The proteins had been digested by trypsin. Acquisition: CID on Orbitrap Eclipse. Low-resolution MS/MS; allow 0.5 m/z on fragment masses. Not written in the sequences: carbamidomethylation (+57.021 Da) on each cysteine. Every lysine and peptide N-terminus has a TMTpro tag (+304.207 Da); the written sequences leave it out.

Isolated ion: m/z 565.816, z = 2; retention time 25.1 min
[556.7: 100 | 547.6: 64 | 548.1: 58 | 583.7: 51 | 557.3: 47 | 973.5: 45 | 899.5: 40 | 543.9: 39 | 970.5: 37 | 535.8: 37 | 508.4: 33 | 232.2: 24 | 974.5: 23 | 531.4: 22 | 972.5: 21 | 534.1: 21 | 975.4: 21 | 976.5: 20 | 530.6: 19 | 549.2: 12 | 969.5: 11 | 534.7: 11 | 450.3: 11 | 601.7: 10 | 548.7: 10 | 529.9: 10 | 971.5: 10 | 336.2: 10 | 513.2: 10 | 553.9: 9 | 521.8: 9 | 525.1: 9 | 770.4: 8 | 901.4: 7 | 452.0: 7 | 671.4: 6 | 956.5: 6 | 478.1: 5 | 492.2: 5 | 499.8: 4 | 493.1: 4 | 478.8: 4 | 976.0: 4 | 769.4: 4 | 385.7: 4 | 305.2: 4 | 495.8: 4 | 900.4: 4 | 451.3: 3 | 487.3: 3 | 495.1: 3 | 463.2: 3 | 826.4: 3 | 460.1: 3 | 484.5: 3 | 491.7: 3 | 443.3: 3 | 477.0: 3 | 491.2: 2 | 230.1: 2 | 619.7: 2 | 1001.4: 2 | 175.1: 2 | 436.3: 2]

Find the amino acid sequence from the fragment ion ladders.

At charge 2+, a precursor m/z of 565.816 gives a neutral mass of 1129.617 Da.

y ions, from the C-terminus, starting at water plus a proton (19.018):
y1 175.1: +156.1 = R
y2 232.2: +57.1 = G
y4 460.1: +227.9 = a gap (could be D + L/I, or E + V, or M + P, or N + N, in either order)
y 769.4: +309.3 = a gap, left open
Step from the last y ion to MH+: 361.2 = G with the terminal +304.21

b ladder (N-terminus first), start = proton (1.007):
b2 463.2: +462.2 = a gap (could be A + S, or G + T, after taking off the terminal +304.21, in either order)
b3 534.1: +70.9 = A
b4 671.4: +137.3 = H
b5 770.4: +99.0 = V
b6 899.5: +129.1 = E
b7 956.5: +57.0 = G
What is left from the last b ion to MH+ less water: 156.1 = R

Joining the ladders at b 463.2 and y 769.4: 101.0 = T

Result: GTAHVEGR, 1129.616 Da (calculated).

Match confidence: very strong
Peak identities:
175.1	y(1)
232.2	y(2)
336.2	b(4)²⁺
443.3	y(4)-NH3
450.3	b(6)²⁺
460.1	y(4)
463.2	b(2)
534.1	b(3)
556.7	parent-H2O²⁺
671.4	b(4)
769.4	y(7)
770.4	b(5)
899.5	b(6)
900.4	b(6)+i
956.5	b(7)